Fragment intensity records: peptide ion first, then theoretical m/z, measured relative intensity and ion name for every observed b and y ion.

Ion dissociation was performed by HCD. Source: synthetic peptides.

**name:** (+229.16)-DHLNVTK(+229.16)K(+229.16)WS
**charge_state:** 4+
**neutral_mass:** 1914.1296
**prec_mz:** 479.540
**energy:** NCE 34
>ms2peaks
(106.05) 0.010 y_1; (241.63) 0.220 b_2^2; (292.13) 0.020 y_2; (298.17) 0.100 b_3^2; (345.20) 0.300 b_1;
(355.20) 0.410 b_4^2; (404.73) 0.040 b_5^2; (422.92) 0.020 b_7^3; (482.26) 1.000 b_2; (503.83) 0.140 y_4^2;
(542.01) 0.030 b_8^3; (554.35) 0.550 y_5^2; (595.34) 0.060 b_3; (603.88) 0.360 y_6^2; (649.39) 0.060 y_3;
(660.91) 0.630 y_7^2; (709.38) 0.030 b_4; (717.45) 0.050 y_8^2

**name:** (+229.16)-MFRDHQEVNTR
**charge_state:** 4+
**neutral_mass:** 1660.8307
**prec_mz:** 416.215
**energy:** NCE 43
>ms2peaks
(175.12) 0.350 y_1; (276.17) 0.120 y_2; (306.16) 0.040 b_5^3; (332.69) 0.070 b_3^2; (348.85) 0.030 b_6^3;
(361.21) 0.070 b_1; (390.21) 1.000 y_3; (458.74) 0.250 b_5^2; (489.28) 0.140 y_4; (508.28) 0.050 b_2;
(522.77) 0.060 b_6^2; (587.29) 0.020 b_7^2; (618.32) 0.050 y_5; (779.41) 0.040 b_4

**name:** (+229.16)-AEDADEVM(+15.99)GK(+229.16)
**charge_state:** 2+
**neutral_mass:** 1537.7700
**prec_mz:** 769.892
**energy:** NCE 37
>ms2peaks
(301.21) 0.280 b_1; (376.28) 0.170 y_1; (430.25) 0.290 b_2; (433.30) 0.370 y_2; (545.28) 1.000 b_3;
(580.33) 0.070 y_3; (616.31) 0.120 b_4; (679.40) 0.030 y_4; (731.34) 0.810 b_5; (808.44) 0.070 y_5;
(860.38) 0.500 b_6; (923.47) 0.030 y_6; (959.45) 0.340 b_7; (994.51) 0.070 y_7; (1106.49) 0.030 b_8;
(1109.53) 0.040 y_8; (1163.51) 0.020 b_9; (1238.58) 0.010 y_9

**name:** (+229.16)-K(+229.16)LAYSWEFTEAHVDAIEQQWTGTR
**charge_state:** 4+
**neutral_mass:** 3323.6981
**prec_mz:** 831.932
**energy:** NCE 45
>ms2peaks
(175.12) 0.210 y_1; (276.17) 0.020 y_2; (294.22) 0.100 b_1^2; (333.19) 0.050 y_3; (350.76) 0.110 b_2^2;
(386.28) 0.200 b_3^2; (467.81) 0.190 b_4^2; (511.33) 0.460 b_5^2; (587.43) 0.110 b_1; (604.37) 0.310 b_6^2;
(620.32) 0.090 y_5; (668.89) 1.000 b_7^2; (700.51) 0.070 b_2; (712.71) 0.040 b_14^3; (742.42) 0.240 b_8^2;
(748.37) 0.050 y_6; (792.94) 0.130 b_9^2; (857.47) 0.110 b_10^2; (876.43) 0.140 y_7; (892.98) 0.060 b_11^2;
(934.61) 0.090 b_4; (1005.47) 0.120 y_8; (1021.64) 0.110 b_5; (1118.56) 0.070 y_9; (1189.60) 0.160 y_10;
(1207.72) 0.040 b_6; (1304.62) 0.160 y_11; (1336.77) 0.070 b_7; (1403.69) 0.070 y_12

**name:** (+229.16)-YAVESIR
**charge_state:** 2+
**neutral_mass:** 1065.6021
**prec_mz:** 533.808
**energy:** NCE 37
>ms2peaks
(175.12) 1.000 y_1; (288.20) 0.100 y_2; (375.24) 0.340 y_3; (393.23) 0.210 b_1; (464.27) 0.310 b_2;
(504.28) 0.070 y_4; (563.34) 0.360 b_3; (603.35) 0.100 y_5; (674.38) 0.300 y_6; (692.38) 0.610 b_4;
(779.41) 0.670 b_5

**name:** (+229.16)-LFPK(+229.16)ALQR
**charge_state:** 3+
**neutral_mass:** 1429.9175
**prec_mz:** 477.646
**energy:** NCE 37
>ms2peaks
(175.12) 1.000 y_1; (303.18) 0.050 y_2; (343.25) 0.550 b_1; (416.26) 0.060 y_3; (471.31) 0.620 y_6^2;
(472.82) 0.640 b_4^2; (487.30) 0.110 y_4; (490.32) 0.510 b_2; (508.34) 0.920 b_5^2; (544.84) 0.660 y_7^2;
(564.88) 0.470 b_6^2; (628.91) 0.430 b_7^2; (941.61) 0.320 y_6; (1088.68) 0.080 y_7

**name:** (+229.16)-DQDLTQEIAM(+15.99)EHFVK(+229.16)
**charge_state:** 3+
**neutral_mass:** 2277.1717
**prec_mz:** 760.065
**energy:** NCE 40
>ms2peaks
(345.20) 0.210 b_1; (376.28) 0.840 y_1; (380.24) 0.150 y_4^2; (444.76) 0.010 y_5^2; (473.26) 0.130 b_2;
(475.34) 0.770 y_2; (518.28) 0.010 y_6^2; (588.28) 1.000 b_3; (622.41) 0.780 y_3; (701.37) 0.530 b_4;
(759.47) 0.290 y_4; (802.41) 0.390 b_5; (888.51) 0.080 y_5; (903.47) 0.030 y_13^2; (930.47) 0.280 b_6;
(1059.52) 0.530 b_7; (1172.60) 0.100 b_8; (1243.64) 0.080 b_9

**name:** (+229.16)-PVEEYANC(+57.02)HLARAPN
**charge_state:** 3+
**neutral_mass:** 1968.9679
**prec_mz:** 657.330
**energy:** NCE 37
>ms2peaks
(133.06) 0.450 y_1; (230.11) 0.470 y_2; (301.15) 0.130 y_3; (389.72) 0.210 y_7^2; (426.29) 0.220 b_2;
(457.25) 0.120 y_4; (528.29) 0.500 y_5; (555.33) 0.360 b_3; (641.37) 0.640 y_6; (665.31) 0.070 b_9^2;
(684.38) 1.000 b_4; (778.43) 0.340 y_7; (847.44) 0.450 b_5; (918.48) 0.310 b_6; (938.46) 0.130 y_8;
(1032.52) 0.180 b_7

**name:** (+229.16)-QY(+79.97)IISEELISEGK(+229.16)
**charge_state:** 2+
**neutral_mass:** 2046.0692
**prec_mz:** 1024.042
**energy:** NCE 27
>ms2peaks
(358.23) 0.250 b_1; (376.28) 0.560 y_1; (433.30) 0.750 y_2; (562.34) 0.260 y_3; (601.26) 0.280 b_2;
(649.37) 1.000 y_4; (714.34) 0.380 b_3; (762.46) 0.440 y_5; (827.43) 0.580 b_4; (875.54) 0.430 y_6;
(1004.58) 0.300 y_7; (1043.50) 0.270 b_6; (1172.54) 0.270 b_7; (1220.66) 0.560 y_9; (1285.63) 0.380 b_8;
(1333.74) 0.290 y_10; (1398.71) 0.740 b_9; (1446.83) 0.170 y_11; (1614.79) 0.210 b_11

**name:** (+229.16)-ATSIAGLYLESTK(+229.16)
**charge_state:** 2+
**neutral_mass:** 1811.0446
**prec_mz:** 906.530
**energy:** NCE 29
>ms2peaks
(301.21) 0.640 b_1; (376.28) 0.650 y_1; (402.26) 0.460 b_2; (477.32) 0.410 y_2; (489.29) 1.000 b_3;
(564.36) 0.930 y_3; (602.37) 0.890 b_4; (673.41) 0.810 b_5; (693.40) 0.580 y_4; (730.43) 0.770 b_6;
(806.48) 0.520 y_5; (843.51) 0.880 b_7; (969.55) 0.710 y_6; (1006.58) 0.580 b_8; (1082.63) 0.180 y_7;
(1119.66) 0.290 b_9; (1139.65) 0.730 y_8; (1210.69) 0.810 y_9; (1248.70) 0.380 b_10; (1323.77) 0.190 y_10;
(1335.74) 0.120 b_11; (1410.80) 0.250 y_11; (1436.78) 0.050 b_12; (1511.85) 0.220 y_12

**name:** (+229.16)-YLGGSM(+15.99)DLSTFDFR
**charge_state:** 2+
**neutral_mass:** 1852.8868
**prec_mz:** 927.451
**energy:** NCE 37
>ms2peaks
(175.12) 0.160 y_1; (322.19) 1.000 y_2; (393.23) 0.340 b_1; (437.21) 0.020 y_3; (506.32) 0.140 b_2;
(563.34) 0.070 b_3; (584.28) 0.030 y_4; (620.36) 0.050 b_4; (685.33) 0.030 y_5; (707.39) 0.060 b_5;
(772.36) 0.020 y_6; (885.45) 0.200 y_7; (969.45) 0.040 b_7; (1000.47) 0.030 y_8

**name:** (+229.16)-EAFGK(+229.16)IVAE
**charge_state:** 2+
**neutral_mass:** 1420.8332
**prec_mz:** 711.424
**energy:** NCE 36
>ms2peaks
(359.21) 0.600 b_1; (430.25) 0.350 b_2; (431.25) 0.060 y_4; (496.30) 0.830 b_5^2; (496.80) 0.350 y_7^2;
(552.84) 0.990 b_6^2; (577.32) 0.240 b_3; (602.38) 1.000 b_7^2; (634.34) 0.130 b_4; (637.90) 0.410 b_8^2;
(788.51) 0.070 y_5; (845.53) 0.350 y_6; (991.60) 0.040 b_5; (992.60) 0.180 y_7; (1063.63) 0.310 y_8